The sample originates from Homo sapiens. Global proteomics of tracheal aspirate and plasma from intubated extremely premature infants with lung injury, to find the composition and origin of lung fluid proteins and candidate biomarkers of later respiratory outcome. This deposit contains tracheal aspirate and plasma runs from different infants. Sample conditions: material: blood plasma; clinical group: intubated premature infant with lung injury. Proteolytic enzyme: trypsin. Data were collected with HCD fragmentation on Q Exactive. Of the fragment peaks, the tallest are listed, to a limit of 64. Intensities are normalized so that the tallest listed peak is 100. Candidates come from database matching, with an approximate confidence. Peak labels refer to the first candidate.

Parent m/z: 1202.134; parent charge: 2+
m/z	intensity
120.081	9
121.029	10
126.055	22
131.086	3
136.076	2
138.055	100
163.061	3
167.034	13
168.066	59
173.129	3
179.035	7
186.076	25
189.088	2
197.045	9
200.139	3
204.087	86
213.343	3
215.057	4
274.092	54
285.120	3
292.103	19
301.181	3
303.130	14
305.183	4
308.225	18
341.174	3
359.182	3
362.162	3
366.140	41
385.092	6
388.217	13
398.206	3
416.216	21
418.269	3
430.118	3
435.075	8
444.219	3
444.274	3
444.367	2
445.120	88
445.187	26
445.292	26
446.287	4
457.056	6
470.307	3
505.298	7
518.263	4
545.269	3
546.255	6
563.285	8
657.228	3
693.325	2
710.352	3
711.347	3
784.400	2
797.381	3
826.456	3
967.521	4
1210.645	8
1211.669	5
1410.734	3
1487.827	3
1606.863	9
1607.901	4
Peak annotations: 305.183 = y3 +GTK, 418.269 = y4 +L, 505.298 = y5 +S, 967.521 = y9, 1210.645 = y12 +ATA, 1606.863 = y16, 189.088 = b2 +ST, 303.130 = b3 +N, 416.216 = b4 +I, 563.285 = b5 +F, 710.352 = b6 +F, 797.381 = b7 +S, 285.120 = b3-H2O, 398.206 = b4-H2O, 545.269 = b5-H2O, 546.255 = b5-NH3, 693.325 = b6-NH3, 388.217 = a4, 120.081 = imm(F)
Rank 1: STNIFFSPVSIATAFAMLSLGTK (prob. 90%)
Elemental formula: C111H175N25O32S
Share of listed intensity explained: 15%
Bond coverage: 11 of 22
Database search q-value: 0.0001
Source protein: Alpha-1-antitrypsin (SERPINA1, P01009)
Location: 71-93
Observed mass: 2402.253 Da
Residues the ladder does not order: S1-T2, P8-I11, A12-A14, F15-L18, G21-K23